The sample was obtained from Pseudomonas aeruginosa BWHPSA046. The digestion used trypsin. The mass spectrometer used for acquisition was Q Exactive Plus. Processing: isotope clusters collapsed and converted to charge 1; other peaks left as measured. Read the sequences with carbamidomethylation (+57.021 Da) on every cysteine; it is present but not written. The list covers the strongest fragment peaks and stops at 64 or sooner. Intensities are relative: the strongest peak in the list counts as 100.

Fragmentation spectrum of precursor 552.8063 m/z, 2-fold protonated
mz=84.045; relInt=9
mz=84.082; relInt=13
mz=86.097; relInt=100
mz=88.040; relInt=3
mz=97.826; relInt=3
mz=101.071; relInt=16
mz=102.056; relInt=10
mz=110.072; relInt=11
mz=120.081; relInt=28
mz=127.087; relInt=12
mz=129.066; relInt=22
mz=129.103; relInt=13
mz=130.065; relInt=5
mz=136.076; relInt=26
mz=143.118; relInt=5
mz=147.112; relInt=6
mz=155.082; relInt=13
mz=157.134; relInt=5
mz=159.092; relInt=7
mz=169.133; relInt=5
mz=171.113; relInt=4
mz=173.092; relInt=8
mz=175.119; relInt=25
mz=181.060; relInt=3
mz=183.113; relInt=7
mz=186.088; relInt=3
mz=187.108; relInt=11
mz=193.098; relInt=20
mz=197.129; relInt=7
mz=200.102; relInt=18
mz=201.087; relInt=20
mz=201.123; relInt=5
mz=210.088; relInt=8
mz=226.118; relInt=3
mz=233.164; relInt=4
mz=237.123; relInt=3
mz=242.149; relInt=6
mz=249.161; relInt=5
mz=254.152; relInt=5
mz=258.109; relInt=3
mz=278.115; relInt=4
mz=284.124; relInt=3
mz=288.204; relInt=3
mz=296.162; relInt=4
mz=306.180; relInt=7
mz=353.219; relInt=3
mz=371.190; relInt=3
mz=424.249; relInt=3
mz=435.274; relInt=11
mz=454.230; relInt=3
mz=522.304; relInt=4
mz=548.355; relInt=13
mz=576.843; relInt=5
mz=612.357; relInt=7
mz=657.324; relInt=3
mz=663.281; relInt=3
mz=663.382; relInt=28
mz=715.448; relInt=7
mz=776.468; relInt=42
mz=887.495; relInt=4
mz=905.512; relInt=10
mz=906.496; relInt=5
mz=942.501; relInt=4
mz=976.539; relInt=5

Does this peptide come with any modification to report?
No modifications to list.

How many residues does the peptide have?
10 amino acid residues.

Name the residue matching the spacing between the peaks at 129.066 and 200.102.
For a gap of 71.036, the match is alanine (A), with residue mass 71.037.

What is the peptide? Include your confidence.
GAAELDLFLR
Confidence: 99%

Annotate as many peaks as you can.
84.045 (imm E-H2O), 86.097 (imm L/I), 88.040 (imm D), 101.071 (a2+), 102.056 (imm E), 120.081 (imm F), 129.066 (b2+), 173.092 (int AE-CO), 175.119 (y1+), 200.102 (b3+), 201.087 (int AE), 288.204 (y2+), 435.274 (y3+), 548.355 (y4+), 663.382 (y5+), 776.468 (y6+), 887.495 (y7-H2O+), 905.512 (y7+), 976.539 (y8+)

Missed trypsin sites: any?
None.

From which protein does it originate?
protein-tyrosine-phosphatase (ALP65_01591, A0A071LB40), residues 103 to 112 (shared; other genes: 4).

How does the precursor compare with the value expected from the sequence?
The m/z should be 552.8060 in theory, so the error is +0.5 ppm.

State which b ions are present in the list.
b2 and b3.